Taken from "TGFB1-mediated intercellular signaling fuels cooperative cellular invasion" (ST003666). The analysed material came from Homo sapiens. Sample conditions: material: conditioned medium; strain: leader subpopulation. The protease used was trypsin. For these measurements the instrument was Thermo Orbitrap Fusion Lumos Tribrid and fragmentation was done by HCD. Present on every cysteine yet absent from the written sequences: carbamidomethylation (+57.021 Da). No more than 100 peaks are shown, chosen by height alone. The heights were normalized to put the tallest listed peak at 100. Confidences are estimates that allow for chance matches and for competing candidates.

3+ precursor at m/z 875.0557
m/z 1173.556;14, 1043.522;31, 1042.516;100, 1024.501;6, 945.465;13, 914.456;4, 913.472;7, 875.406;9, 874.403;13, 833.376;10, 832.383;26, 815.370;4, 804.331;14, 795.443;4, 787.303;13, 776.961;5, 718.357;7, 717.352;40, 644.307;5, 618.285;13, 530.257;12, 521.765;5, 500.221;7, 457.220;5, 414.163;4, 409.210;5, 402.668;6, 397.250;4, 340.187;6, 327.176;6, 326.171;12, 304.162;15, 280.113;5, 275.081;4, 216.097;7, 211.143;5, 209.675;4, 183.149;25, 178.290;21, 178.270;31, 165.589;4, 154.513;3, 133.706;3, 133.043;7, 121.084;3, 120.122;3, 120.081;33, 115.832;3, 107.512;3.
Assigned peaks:
* 304.162 = y2
* 618.285 = y5
* 717.352 = y6
* 832.383 = y7
* 945.465 = y8
* 1042.516 = y9
* 521.765 = y9^2
* 1173.556 = y10
* 216.097 = b2
* 530.257 = b5
* 644.307 = b6
* 804.331 = b7
* 1024.501 = y9-H2O
* 414.163 = b4-NH3
* 787.303 = b7-NH3
* 183.149 = int PI-CO
* 211.143 = int PI
* 275.081 = int NC
* 326.171 = int PLD
* 340.187 = int PIE
* 500.221 = int CPIE
* 120.081 = imm. F
* 133.043 = imm. C(cam)
* 121.084 = imm. F isotope
* 327.176 = int PLD isotope
* 718.357 = y6 isotope
* 1043.522 = y9 isotope
Rank 1: TNTNVNCPIECFMPLDVQADRE
Estimated probability: 99%
Mass error: -2.3 ppm
Intensity explained: 74%
Bond coverage: 11 of 21
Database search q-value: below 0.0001
Organism: Homo sapiens
Precursor neutral mass: 2622.145 Da
Order not shown by the fragments: T1-N2, T3-V5, P8-F12, Q18-D20, R21-E22